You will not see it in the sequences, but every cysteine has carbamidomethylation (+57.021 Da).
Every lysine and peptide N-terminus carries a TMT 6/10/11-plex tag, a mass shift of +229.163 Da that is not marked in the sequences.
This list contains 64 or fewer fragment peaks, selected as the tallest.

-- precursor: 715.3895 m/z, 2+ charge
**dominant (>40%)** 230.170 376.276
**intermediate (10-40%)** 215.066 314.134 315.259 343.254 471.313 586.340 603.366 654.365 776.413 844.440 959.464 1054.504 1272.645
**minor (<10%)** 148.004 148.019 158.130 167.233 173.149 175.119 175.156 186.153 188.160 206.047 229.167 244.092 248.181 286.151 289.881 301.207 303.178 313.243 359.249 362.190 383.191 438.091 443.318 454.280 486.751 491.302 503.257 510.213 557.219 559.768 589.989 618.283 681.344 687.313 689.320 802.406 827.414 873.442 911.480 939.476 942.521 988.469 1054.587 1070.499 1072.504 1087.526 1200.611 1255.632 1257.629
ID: IQDW[+3.9949]YDK
Confidence in the match: good
Mods: oxidation to kynurenine on W4 | Precursor mass error: -0.7 ppm | Backbone bonds with an ion: 6 of 6 | Protein: Keratin, type I cytoskeletal 9 (KRT9, P35527) | Location: 185-191 | Order not fixed by the main ion series: none
Fragment annotation: 376.276: y1; 491.302: y2; 654.365: y3; 844.440: y4; 959.464: y5; 1087.526: y6; 343.254: b1; 471.313: b2; 586.340: b3; 776.413: b4; 939.476: b5; 1054.504: b6; 359.249: y1-NH3; 827.414: y4-NH3; 1070.499: y6-NH3; 315.259: a1; 443.318: a2; 911.480: a5; 244.092: internal-QD; 230.170: intact tag

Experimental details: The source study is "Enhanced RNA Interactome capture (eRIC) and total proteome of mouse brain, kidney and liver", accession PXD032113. Species of origin: Mus musculus. Recorded for this sample: strain: C57BL/6J; genotype: wild type. Protein digestion was performed with trypsin. Instrument for these spectra: Orbitrap Fusion Lumos.